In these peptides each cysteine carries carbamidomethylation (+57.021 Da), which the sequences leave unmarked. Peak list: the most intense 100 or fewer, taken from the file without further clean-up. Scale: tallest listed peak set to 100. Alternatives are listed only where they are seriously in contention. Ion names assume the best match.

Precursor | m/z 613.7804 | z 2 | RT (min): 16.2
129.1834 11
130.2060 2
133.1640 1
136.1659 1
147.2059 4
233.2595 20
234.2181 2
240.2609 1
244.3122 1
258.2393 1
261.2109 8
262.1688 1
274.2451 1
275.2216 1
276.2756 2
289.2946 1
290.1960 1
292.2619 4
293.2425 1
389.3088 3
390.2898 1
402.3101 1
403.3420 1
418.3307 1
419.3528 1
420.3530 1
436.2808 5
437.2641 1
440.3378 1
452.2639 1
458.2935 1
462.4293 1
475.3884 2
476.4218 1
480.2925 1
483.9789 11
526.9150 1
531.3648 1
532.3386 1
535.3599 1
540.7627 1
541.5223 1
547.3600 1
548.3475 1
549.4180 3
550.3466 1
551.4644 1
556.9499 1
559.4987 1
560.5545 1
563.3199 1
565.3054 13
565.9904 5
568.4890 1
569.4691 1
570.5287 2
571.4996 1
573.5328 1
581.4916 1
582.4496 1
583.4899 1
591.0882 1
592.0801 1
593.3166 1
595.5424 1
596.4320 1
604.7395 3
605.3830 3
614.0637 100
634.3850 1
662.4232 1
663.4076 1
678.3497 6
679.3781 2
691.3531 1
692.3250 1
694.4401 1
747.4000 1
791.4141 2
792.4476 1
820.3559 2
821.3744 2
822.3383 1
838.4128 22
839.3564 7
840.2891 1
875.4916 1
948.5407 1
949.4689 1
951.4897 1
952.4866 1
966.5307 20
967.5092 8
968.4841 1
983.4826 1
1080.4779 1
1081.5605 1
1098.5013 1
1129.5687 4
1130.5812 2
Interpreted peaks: no assignments
What it could be:
1) PYKCLECEK 60%
Observed mass: 1225.546 Da

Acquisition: Recorded for this sample: run type: standard. The data were collected using HCD fragmentation. Sample: chemically synthesised peptides.